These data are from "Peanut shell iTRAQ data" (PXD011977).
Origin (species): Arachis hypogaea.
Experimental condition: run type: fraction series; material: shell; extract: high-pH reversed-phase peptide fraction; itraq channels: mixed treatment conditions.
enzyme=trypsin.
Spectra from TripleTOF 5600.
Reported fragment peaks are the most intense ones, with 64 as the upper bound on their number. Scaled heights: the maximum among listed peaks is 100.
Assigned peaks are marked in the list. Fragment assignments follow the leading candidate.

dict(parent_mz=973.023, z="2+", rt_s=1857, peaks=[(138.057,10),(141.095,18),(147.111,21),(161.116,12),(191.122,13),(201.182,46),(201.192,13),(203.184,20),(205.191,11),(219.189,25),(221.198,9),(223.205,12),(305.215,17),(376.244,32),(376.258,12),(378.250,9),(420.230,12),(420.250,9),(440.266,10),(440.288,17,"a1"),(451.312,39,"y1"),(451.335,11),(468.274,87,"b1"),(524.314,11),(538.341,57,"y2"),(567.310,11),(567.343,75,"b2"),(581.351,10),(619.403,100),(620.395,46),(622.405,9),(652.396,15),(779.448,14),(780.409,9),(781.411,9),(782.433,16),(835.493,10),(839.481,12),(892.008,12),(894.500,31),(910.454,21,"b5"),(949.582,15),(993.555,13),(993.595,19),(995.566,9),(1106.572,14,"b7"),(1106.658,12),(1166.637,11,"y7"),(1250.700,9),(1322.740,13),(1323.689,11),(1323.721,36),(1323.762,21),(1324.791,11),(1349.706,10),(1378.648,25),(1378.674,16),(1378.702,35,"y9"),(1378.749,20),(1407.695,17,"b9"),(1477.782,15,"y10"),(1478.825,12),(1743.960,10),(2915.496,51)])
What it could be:
#1 [+304.2054]-YVPDMPVWDSK[+304.2054] (prob. 0.99)
Molecular formula: C76[13C]14H137N19[15N]2O24S
Explained intensity: 29%
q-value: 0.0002
Measured neutral mass: 1944.031 Da
Stretches of unproven order: P3-D4, P6-V7, W8-D9